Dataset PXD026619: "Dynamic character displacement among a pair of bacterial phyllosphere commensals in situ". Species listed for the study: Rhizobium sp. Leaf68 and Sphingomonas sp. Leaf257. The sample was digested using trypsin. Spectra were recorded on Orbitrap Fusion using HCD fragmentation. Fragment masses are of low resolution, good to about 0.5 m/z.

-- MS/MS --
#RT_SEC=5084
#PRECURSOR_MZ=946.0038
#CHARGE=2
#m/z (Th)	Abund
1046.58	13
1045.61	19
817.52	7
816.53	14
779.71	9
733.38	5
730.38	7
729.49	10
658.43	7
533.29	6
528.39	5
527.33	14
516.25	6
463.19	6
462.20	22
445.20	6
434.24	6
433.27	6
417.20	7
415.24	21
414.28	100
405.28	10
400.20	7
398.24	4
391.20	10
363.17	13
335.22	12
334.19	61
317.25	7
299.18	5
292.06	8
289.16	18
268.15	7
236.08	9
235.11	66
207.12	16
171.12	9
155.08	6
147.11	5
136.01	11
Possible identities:
  YAVVGAGDITQSAMLPGIK, probability 0.99
Calculated mass: 1889.9921 Da
Explained intensity: 70%
Bond coverage: 12 of 18
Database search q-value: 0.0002
Protein match: Gfo/Idh/MocA family oxidoreductase (N4G62_00740, A0ABU5LKV7)
Order not shown by the fragments: Y1-A2, G5-D8, T10-Q11, G17-I18
Fragment ions:
147.11: y1
207.12: a2
235.11: b2
299.18: y3-H2O
317.25: y3
334.19: b3
405.28: a4
414.28: y4
433.27: b4
462.20: a5
527.33: y5
528.39: y5+i
533.29: a6
658.43: y6
729.49: y7
733.38: b8
779.71: y16^2
816.53: y8
817.52: y8+i
1045.61: y10
1046.58: y10+i